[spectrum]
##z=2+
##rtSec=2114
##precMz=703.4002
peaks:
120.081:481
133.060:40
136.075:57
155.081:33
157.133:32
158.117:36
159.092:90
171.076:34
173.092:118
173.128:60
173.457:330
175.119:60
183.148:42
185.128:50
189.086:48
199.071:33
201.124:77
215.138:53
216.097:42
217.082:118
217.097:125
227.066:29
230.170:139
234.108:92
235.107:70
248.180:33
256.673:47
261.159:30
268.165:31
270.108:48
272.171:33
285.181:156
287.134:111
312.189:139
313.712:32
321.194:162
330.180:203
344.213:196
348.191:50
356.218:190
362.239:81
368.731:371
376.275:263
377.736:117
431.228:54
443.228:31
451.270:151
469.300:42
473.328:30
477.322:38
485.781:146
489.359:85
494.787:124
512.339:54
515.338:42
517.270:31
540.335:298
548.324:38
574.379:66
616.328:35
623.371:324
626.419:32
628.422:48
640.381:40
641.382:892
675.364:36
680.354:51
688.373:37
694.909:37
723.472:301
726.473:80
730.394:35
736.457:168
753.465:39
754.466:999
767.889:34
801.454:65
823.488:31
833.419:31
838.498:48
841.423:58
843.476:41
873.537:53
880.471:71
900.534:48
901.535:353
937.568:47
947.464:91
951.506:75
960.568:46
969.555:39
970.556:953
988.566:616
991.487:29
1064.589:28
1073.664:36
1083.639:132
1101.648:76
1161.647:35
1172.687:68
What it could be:
- [+229.1629]-NPVTIFSLATN [secure]
PTMs: a TMT 6/10/11-plex tag on the N-terminus | Calculated monoisotopic mass: 1404.7816 Da | Mass error: +3.0 ppm | Matched intensity: 60% | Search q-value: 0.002 | Organism: Homo sapiens | Measured neutral mass: 1404.786 Da | Specificity: one end was not made by the enzyme | Order not fixed by the main ion series: P2-V3
Interpreted peaks: 754.466: b5; 970.556: b7-18; 641.382: b4; 988.566: b7; 120.081: imm. F; 901.535: b6; 623.371: b4-18; 540.335: b3; 330.180: internal IFS-18; 344.213: b1; 736.457: b5-18; 230.170: tag ion; 1083.639: b8-18; 217.097: internal FS-18; 173.092: internal AT; 217.082: y2-17; 287.134: y3-18; 234.108: y2; 726.473: a5; 201.124: internal VT; 1101.648: b8; 235.107: internal FS; 1172.687: b9; 173.128: internal VT-28; 512.339: a3; 215.138: internal TI; 873.537: a6; 348.191: internal IFS; 185.128: internal LA; 960.568: a7; 216.097: y2-18; 133.060: y1; 155.081: internal AT-18; 157.133: internal LA-28; 261.159: internal IF

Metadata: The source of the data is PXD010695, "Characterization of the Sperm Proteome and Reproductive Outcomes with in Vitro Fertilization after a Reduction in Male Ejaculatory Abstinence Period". Origin (species): Homo sapiens. The sample: material: sperm from semen; clinical group: normal. Digestion: trypsin. Acquisition details: instrument Orbitrap Fusion, fragmentation HCD.